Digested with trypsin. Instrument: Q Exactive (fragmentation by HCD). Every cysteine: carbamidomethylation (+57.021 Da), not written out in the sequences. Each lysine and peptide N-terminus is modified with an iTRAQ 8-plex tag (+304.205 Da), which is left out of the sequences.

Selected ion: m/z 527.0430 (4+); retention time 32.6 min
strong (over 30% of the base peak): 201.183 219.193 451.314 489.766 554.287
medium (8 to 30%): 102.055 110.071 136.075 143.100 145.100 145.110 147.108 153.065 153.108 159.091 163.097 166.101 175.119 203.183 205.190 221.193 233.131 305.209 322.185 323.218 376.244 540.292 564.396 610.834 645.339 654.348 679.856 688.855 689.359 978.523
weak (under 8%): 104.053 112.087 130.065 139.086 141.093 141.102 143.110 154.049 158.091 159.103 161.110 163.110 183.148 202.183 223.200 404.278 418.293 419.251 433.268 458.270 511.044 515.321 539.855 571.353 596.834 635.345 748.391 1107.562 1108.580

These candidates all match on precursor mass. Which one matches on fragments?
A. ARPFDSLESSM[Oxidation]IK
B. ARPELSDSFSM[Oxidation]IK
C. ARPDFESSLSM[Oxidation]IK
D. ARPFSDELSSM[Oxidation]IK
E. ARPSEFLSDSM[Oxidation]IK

D

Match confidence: almost certain
Peak labels: immonium E at 102.055, immonium M at 104.053, immonium R-NH3 at 112.087, whole tag at 305.209, b1 at 376.244, y1 at 451.314, b6++ at 489.766, b2-NH3 at 515.321, b7++ at 554.287, y2 at 564.396, b8++ at 610.834, b9-H2O++ at 645.339, b9++ at 654.348, b10-H2O++ at 688.855, b10-H2O++ 13C at 689.359, b6 at 978.523, b7 at 1107.562